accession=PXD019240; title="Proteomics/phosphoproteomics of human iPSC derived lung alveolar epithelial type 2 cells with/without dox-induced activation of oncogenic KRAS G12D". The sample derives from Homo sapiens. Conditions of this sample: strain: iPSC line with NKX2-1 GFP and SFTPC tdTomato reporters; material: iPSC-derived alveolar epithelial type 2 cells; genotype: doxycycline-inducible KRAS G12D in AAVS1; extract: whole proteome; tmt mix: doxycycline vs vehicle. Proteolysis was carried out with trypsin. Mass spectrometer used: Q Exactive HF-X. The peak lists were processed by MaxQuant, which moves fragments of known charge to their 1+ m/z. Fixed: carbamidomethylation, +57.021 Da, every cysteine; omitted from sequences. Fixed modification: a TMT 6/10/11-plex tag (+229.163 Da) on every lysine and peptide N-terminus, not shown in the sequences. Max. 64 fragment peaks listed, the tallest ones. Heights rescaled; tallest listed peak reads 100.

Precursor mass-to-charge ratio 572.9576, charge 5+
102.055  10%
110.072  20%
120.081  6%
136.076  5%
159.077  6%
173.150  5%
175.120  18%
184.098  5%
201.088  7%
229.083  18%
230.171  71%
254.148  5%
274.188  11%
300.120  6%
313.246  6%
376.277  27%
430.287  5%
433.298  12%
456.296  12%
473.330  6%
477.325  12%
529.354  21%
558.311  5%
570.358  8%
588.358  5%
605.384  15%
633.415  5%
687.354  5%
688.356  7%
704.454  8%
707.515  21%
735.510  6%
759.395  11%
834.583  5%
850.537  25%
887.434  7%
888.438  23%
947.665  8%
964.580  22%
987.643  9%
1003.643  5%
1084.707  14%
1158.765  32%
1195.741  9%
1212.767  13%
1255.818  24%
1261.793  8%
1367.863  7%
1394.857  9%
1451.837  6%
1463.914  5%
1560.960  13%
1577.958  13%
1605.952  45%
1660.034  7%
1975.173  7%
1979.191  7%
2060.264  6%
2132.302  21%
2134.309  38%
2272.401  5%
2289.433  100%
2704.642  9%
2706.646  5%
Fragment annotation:
m/z 376.277: y1
m/z 834.583: y3
m/z 947.665: y4
m/z 1158.765: y6
m/z 1255.818: y7
m/z 1394.857: b9
m/z 1605.952: b11
m/z 1003.643: y12-H2O^2+
m/z 1577.958: a11
m/z 102.055: imm. E
m/z 230.171: cleaved tag
Sequence: GRPPAEKLSPNPPNLTKK (fairly confident)
Theoretical neutral mass: 2859.7470 Da
Precursor error: +1.6 ppm
Intensity explained: 28%
Bonds covered: 6 of 17
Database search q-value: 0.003
From protein: SWI/SNF-related matrix-associated actin-dependent regulator of chromatin subfamily A member 4 (SMARCA4, P51532)
Precursor neutral mass: 2859.752 Da
Residues whose order the peaks leave open: G1-S9, P10-N11, P13-N14, T16-K17